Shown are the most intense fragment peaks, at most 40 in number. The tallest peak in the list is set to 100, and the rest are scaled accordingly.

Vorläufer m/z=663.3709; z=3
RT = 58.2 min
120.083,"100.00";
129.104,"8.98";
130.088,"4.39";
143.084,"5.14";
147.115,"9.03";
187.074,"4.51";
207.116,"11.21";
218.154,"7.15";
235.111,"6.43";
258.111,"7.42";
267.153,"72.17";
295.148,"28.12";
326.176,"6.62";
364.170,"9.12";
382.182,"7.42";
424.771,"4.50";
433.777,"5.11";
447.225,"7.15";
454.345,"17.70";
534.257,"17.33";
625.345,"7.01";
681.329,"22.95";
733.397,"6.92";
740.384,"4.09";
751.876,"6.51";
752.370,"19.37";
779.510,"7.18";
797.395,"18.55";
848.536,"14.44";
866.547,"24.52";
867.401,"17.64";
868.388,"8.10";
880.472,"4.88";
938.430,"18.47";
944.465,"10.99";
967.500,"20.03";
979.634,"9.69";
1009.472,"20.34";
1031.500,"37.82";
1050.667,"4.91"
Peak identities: 147.115: y1 +K, 218.154: y2 +A, 447.225: y4 +ND, 534.257: y5 +S, 681.329: y6 +F, 752.370: y7 +A, 867.401: y8 +D, 938.430: y9 +A, 1009.472: y10 +A, 454.345: b4, 779.510: b7 +PID, 866.547: b8 +S, 433.777: b8(2+), 979.634: b9 +L, 1050.667: b10 +A, 129.104: y1-H2O, 130.088: y1-NH3, 848.536: b8-H2O, 424.771: b8-H2O(2+), 143.084: internal AA, 187.074: internal AD, 207.116: internal FS-CO, 235.111: internal FS, 258.111: internal AAD, 326.176: internal PID, 120.083: Imm-F
Interpretation: KLVLPIDSLAADAFSNDAK [tentative]; else KLVLPIDSIAADAFSNDAK [tentative]
Leucine and isoleucine cannot be told apart here.

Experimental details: Experimental condition: material: bacterial cells; medium: meat simulation medium; time: exponential growth phase. Peptides were produced with trypsin as the protease. The instrument in this experiment was Q Exactive HF-X; ions were fragmented by HCD.